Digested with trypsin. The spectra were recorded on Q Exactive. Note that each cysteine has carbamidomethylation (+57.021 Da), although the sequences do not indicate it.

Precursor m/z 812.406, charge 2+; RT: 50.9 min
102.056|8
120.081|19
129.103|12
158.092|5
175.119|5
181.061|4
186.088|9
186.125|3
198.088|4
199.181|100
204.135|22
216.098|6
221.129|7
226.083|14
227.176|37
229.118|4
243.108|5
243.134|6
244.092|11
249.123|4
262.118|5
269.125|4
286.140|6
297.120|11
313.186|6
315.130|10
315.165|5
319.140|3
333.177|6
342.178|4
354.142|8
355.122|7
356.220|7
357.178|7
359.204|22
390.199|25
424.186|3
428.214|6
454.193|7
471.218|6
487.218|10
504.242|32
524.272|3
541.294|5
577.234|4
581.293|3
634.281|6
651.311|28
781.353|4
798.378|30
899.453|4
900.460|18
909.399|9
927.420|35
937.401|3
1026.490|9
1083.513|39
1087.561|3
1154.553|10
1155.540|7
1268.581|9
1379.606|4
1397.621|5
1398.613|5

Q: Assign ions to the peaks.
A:
mz,ion
204.135,y2
333.177,y3
390.199,y4
504.242,y5
651.311,y6
798.378,y7
927.420,y8
1026.490,y9
1083.513,y10
1154.553,y11
227.176,b2
356.220,b3
541.294,b5
129.103,y1-H2O
186.125,y2-H2O
315.165,y3-H2O
487.218,y5-NH3
634.281,y6-NH3
781.353,y7-NH3
524.272,b5-NH3
581.293,b6-NH3
199.181,a2
158.092,internal NA-CO
186.088,internal NA
216.098,internal EN-CO
226.083,internal EN-H2O
229.118,internal VE
243.108,internal NAG
243.134,internal IE
244.092,internal EN
262.118,internal FN
286.140,internal GVE
297.120,internal ENA-H2O
315.130,internal ENA
319.140,internal FNG
342.178,internal NAGV
357.178,internal IEN
424.186,internal EFF
428.214,internal IENA
102.056,imm E
120.081,imm F

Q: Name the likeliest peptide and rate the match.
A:
1) LIENAGVEFFNGEGK, probability 0.99

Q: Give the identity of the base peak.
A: m/z 199.181 is due to a2, that is, the first 2 residues (LI), charge 1+, minus CO.

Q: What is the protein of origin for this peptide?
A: Dihydrolipoyl dehydrogenase (lpdA, S5ZZX2, Treponema pedis), residues 97 to 111.

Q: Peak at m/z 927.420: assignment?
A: The annotation at m/z 927.420 is y8, which stands for the last 8 residues (EFFNGEGK), charge 1+.